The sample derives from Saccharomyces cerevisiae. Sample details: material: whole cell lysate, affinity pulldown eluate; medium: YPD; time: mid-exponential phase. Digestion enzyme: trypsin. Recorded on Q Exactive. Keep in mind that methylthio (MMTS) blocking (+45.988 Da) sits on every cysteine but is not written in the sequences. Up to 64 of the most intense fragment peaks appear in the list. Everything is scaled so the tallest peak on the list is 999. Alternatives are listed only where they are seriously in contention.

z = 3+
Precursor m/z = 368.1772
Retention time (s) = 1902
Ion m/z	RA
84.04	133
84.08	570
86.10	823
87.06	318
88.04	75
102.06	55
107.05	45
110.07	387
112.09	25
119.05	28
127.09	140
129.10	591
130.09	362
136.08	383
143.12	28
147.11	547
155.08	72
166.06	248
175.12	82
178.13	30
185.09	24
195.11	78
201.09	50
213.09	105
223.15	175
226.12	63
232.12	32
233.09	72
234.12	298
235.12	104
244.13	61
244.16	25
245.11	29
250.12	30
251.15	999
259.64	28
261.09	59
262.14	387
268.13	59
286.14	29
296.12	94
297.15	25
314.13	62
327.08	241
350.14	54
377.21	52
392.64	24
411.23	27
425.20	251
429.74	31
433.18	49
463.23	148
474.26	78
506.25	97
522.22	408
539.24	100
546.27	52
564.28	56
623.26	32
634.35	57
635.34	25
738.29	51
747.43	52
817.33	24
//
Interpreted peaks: 147.11 y1, 262.14 y2, 425.20 y3, 539.24 y4, 251.15 b2, 463.23 b4, 232.12 b4 2+, 564.28 b5, 129.10 y1-H2O, 130.09 y1-NH3, 244.13 y2-H2O, 245.11 y2-NH3, 522.22 y4-NH3, 623.26 y5-NH3, 738.29 y6-NH3, 546.27 b5-H2O, 223.15 a2, 185.09 int PD-CO, 213.09 int PD, 235.12 int HP, 296.12 int PDT-H2O, 314.13 int PDT, 350.14 int HPD, 84.08 immonium K-NH3, 86.10 immonium L/I, 87.06 immonium N, 88.04 immonium D, 110.07 immonium H, 136.08 immonium Y
ID: LHPDTNYDK
Probability: 99%
Mods: none
Elemental formula: C48H71N13O17
Calculated monoisotopic mass: 1101.5091 Da
Precursor mass error: +0.6 ppm
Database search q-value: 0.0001
Source protein: Arrestin-related trafficking adapter 6 (ALY1, P36117)
Taxon: Saccharomyces cerevisiae
Neutral mass: 1101.510 Da
Order taken from the database: L1-H2, P3-D4